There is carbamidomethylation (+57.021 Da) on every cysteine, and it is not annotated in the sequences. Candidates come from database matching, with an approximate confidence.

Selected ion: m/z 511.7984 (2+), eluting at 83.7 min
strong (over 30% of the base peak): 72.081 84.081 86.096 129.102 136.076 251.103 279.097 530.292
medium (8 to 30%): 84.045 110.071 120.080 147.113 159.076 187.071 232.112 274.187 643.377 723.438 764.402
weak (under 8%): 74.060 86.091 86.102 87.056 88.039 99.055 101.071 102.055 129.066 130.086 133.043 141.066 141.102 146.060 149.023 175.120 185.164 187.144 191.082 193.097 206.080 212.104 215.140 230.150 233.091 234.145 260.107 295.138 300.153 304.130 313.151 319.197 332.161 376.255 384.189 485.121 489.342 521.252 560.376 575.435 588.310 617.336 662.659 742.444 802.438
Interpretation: DAIYALTKK
Probability: 99%
Formula: C47H79N11O14 | Calculated mass: 1021.5808 Da | Bond coverage: 6 of 8 | Species: Helicobacter pylori | Neutral mass: 1021.582 Da
Peak identities: y1 at 147.11, y3 at 376.26, y4 at 489.34, y5 at 560.38, y6 at 723.44, b2 at 187.07, b3 at 300.15, y1-H2O at 129.10, y1-NH3 at 130.09, a1 at 88.04, a2 at 159.08, T immonium at 74.06, K-NH3 immonium at 84.08, L/I immonium at 86.10, Y immonium at 136.08

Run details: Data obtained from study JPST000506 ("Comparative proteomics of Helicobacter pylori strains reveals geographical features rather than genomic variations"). The sample: organism: Helicobacter pylori. Proteins were subjected to digestion with trypsin.